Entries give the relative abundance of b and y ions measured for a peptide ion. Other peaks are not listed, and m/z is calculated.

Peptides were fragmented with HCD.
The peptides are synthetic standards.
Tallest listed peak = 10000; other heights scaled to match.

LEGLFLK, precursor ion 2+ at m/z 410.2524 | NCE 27
mass 147.113 intensity 1200 assignment y1
mass 243.134 intensity 2900 assignment b2
mass 260.197 intensity 2000 assignment y2
mass 300.155 intensity 900 assignment b3
mass 407.265 intensity 1500 assignment y3
mass 520.349 intensity 300 assignment y4
mass 560.308 intensity 400 assignment b5
mass 577.371 intensity 10000 assignment y5
mass 673.392 intensity 1300 assignment b6
mass 706.413 intensity 7002 assignment y6

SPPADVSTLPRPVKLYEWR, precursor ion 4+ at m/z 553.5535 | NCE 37
mass 175.119 intensity 3372 assignment y1
mass 185.092 intensity 3708 assignment b2
mass 282.145 intensity 450 assignment b3
mass 361.198 intensity 6743 assignment y2
mass 490.241 intensity 1573 assignment y3
mass 653.304 intensity 2585 assignment y4
mass 654.309 intensity 899 assignment b7
mass 672.383 intensity 4382 assignment y10(2+)
mass 676.374 intensity 674 assignment y17(3+)
mass 728.925 intensity 1573 assignment y11(2+)
mass 766.388 intensity 1011 assignment y5
mass 779.449 intensity 3035 assignment y12(2+)
mass 779.951 intensity 2698 assignment b15(2+)
mass 822.965 intensity 10000 assignment y13(2+)
mass 861.483 intensity 337 assignment b16(2+)
mass 872.499 intensity 6294 assignment y14(2+)
mass 894.483 intensity 450 assignment y6
mass 930.012 intensity 8091 assignment y15(2+)
mass 965.531 intensity 6855 assignment y16(2+)
mass 1090.604 intensity 1798 assignment y8

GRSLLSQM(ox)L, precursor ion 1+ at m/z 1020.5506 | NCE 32
mass 214.130 intensity 5332 assignment b2
mass 279.137 intensity 6001 assignment y2
mass 301.162 intensity 5332 assignment b3
mass 414.246 intensity 4666 assignment b4
mass 494.228 intensity 3999 assignment y4
mass 527.330 intensity 4666 assignment b5
mass 614.362 intensity 6665 assignment b6
mass 742.421 intensity 10000 assignment b7
mass 889.456 intensity 6665 assignment b8

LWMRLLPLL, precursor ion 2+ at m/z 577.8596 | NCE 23
mass 132.102 intensity 1500 assignment y1
mass 245.186 intensity 3899 assignment y2
mass 300.171 intensity 1200 assignment b2
mass 342.239 intensity 6802 assignment y3
mass 407.244 intensity 1200 assignment b6(2+)
mass 455.323 intensity 400 assignment y4
mass 455.770 intensity 5200 assignment b7(2+)
mass 512.312 intensity 1300 assignment b8(2+)
mass 521.318 intensity 200 assignment y8(2+)
mass 587.312 intensity 100 assignment b4
mass 700.396 intensity 700 assignment b5
mass 813.480 intensity 10000 assignment b6
mass 855.548 intensity 2100 assignment y7
mass 910.533 intensity 700 assignment b7
mass 1023.617 intensity 2500 assignment b8
mass 1041.628 intensity 400 assignment y8

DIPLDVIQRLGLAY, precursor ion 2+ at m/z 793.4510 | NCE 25
mass 182.081 intensity 400 assignment y1
mass 229.118 intensity 500 assignment b2
mass 253.118 intensity 1300 assignment y2
mass 326.171 intensity 1300 assignment b3
mass 366.202 intensity 300 assignment y3
mass 423.224 intensity 400 assignment y4
mass 439.255 intensity 200 assignment b4
mass 525.801 intensity 200 assignment b9(2+)
mass 536.308 intensity 300 assignment y5
mass 554.282 intensity 200 assignment b5
mass 582.343 intensity 100 assignment b10(2+)
mass 610.854 intensity 1200 assignment b11(2+)
mass 653.350 intensity 500 assignment b6
mass 667.396 intensity 1000 assignment b12(2+)
mass 679.396 intensity 10000 assignment y12(2+)
mass 692.409 intensity 600 assignment y6
mass 702.914 intensity 700 assignment b13(2+)
mass 766.435 intensity 200 assignment b7
mass 820.468 intensity 500 assignment y7
mass 933.552 intensity 600 assignment y8
mass 1032.620 intensity 200 assignment y9
mass 1050.594 intensity 200 assignment b9
mass 1147.647 intensity 400 assignment y10
mass 1163.678 intensity 400 assignment b10
mass 1220.700 intensity 300 assignment b11
mass 1333.784 intensity 200 assignment b12
mass 1357.784 intensity 300 assignment y12

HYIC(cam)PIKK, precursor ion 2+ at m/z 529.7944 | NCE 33
mass 147.113 intensity 10000 assignment y1
mass 275.208 intensity 2200 assignment y2
mass 301.130 intensity 3601 assignment b2
mass 414.214 intensity 900 assignment b3
mass 461.265 intensity 500 assignment y7(2+)
mass 485.345 intensity 1100 assignment y4
mass 574.244 intensity 3301 assignment b4
mass 645.375 intensity 1200 assignment y5
mass 758.459 intensity 3401 assignment y6
mass 784.381 intensity 2700 assignment b6
mass 921.523 intensity 4500 assignment y7

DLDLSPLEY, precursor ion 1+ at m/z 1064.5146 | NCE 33
mass 229.118 intensity 2300 assignment b2
mass 311.124 intensity 2000 assignment y2
mass 344.145 intensity 5698 assignment b3
mass 424.208 intensity 1100 assignment y3
mass 457.229 intensity 1500 assignment b4
mass 521.261 intensity 10000 assignment y4
mass 544.261 intensity 1899 assignment b5
mass 608.293 intensity 1600 assignment y5
mass 641.314 intensity 600 assignment b6

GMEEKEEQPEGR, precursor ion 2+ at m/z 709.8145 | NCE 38
mass 175.119 intensity 1300 assignment y1
mass 189.069 intensity 5498 assignment b2
mass 232.140 intensity 4399 assignment y2
mass 318.112 intensity 2400 assignment b3
mass 361.183 intensity 600 assignment y3
mass 447.154 intensity 500 assignment b4
mass 458.236 intensity 7900 assignment y4
mass 486.741 intensity 1700 assignment y8(2+)
mass 551.262 intensity 900 assignment y9(2+)
mass 586.294 intensity 4199 assignment y5
mass 615.784 intensity 300 assignment y10(2+)
mass 681.304 intensity 400 assignment y11(2+)
mass 704.292 intensity 1200 assignment b6
mass 715.337 intensity 6201 assignment y6
mass 833.335 intensity 500 assignment b7
mass 844.380 intensity 10000 assignment y7
mass 961.393 intensity 300 assignment b8
mass 972.474 intensity 4500 assignment y8
mass 1101.517 intensity 2900 assignment y9
mass 1230.560 intensity 1899 assignment y10

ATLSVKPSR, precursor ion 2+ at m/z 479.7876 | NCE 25
mass 173.092 intensity 2100 assignment b2
mass 175.119 intensity 400 assignment y1
mass 244.153 intensity 100 assignment y4(2+)
mass 286.176 intensity 400 assignment b3
mass 293.687 intensity 200 assignment y5(2+)
mass 337.203 intensity 4199 assignment y6(2+)
mass 359.204 intensity 4199 assignment y3
mass 373.208 intensity 1200 assignment b4
mass 393.745 intensity 10000 assignment y7(2+)
mass 444.269 intensity 4099 assignment y8(2+)
mass 472.277 intensity 700 assignment b5
mass 487.299 intensity 5400 assignment y4
mass 586.367 intensity 2900 assignment y5
mass 600.372 intensity 100 assignment b6
mass 673.399 intensity 5601 assignment y6
mass 784.456 intensity 100 assignment b8
mass 786.483 intensity 2300 assignment y7

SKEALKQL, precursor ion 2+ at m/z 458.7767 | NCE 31
mass 132.102 intensity 3101 assignment y1
mass 216.134 intensity 5601 assignment b2
mass 260.160 intensity 2000 assignment y2
mass 345.177 intensity 2500 assignment b3
mass 388.255 intensity 3201 assignment y3
mass 393.229 intensity 1801 assignment b7(2+)
mass 415.261 intensity 10000 assignment y7(2+)
mass 416.214 intensity 1700 assignment b4
mass 501.340 intensity 900 assignment y4
mass 529.298 intensity 2900 assignment b5
mass 572.377 intensity 1899 assignment y5
mass 657.393 intensity 1700 assignment b6
mass 701.419 intensity 3899 assignment y6

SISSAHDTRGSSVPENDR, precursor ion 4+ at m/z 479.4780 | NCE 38
mass 175.119 intensity 4900 assignment y1
mass 201.123 intensity 1700 assignment b2
mass 288.155 intensity 300 assignment b3
mass 290.146 intensity 400 assignment y2
mass 315.646 intensity 4099 assignment y5(2+)
mass 404.189 intensity 3799 assignment y3
mass 490.562 intensity 1801 assignment y13(3+)
mass 514.241 intensity 300 assignment y14(3+)
mass 533.231 intensity 4600 assignment y4
mass 543.252 intensity 400 assignment y15(3+)
mass 550.260 intensity 900 assignment b11(2+)
mass 558.773 intensity 200 assignment y10(2+)
mass 572.263 intensity 300 assignment y16(3+)
mass 593.776 intensity 1000 assignment b12(2+)
mass 609.297 intensity 5498 assignment y11(2+)
mass 630.284 intensity 10000 assignment y5
mass 666.811 intensity 3101 assignment y12(2+)
mass 698.310 intensity 200 assignment b7
mass 729.353 intensity 300 assignment y6
mass 735.340 intensity 2100 assignment y13(2+)
mass 770.859 intensity 1300 assignment y14(2+)
mass 813.379 intensity 400 assignment b16(2+)
mass 814.375 intensity 600 assignment y15(2+)
mass 816.385 intensity 300 assignment y7
mass 857.891 intensity 400 assignment y16(2+)
mass 960.438 intensity 800 assignment y9
mass 1186.545 intensity 100 assignment b12